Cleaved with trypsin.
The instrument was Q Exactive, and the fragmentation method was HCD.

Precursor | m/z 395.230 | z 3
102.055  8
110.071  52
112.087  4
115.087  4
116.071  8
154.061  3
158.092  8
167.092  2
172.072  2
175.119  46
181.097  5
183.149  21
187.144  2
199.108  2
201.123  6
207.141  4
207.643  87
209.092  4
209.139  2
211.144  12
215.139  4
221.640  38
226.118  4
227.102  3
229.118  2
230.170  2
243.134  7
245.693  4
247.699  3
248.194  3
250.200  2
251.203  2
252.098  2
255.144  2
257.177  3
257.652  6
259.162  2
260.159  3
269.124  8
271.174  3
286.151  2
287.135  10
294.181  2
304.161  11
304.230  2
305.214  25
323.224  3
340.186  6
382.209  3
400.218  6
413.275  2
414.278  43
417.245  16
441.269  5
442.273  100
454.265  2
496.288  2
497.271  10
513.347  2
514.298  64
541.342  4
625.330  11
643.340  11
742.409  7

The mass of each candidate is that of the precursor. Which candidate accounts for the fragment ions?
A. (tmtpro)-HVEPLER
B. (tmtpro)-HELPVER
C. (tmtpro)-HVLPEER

Best fit: A
Count of matched b and y ions: 11 for A, 5 for B and 8 for C.

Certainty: high
Assignments: 102.055 [Imm-E] | 110.071 [Imm-H] | 112.087 [Imm-R-17] | 158.092 [y1-17] | 175.119 [y1] | 183.149 [internal PL-28] | 199.108 [internal EP-28] | 201.123 [internal VE-28] | 209.092 [internal EP-18] | 211.144 [internal PL] | 215.139 [internal LE-28] | 221.640 [b1(2+)] | 227.102 [internal EP] | 229.118 [internal VE] | 243.134 [internal LE] | 257.652 [y4(2+)] | 271.174 [b2(2+)] | 286.151 [y2-18] | 287.135 [y2-17] | 304.161 [y2] | 305.214 [tag ion] | 340.186 [internal EPL] | 400.218 [y3-17] | 414.278 [a1] | 417.245 [y3] | 442.273 [b1] | 496.288 [y4-18] | 497.271 [y4-17] | 513.347 [a2] | 514.298 [y4] | 541.342 [b2] | 625.330 [y5-18] | 643.340 [y5] | 742.409 [y6]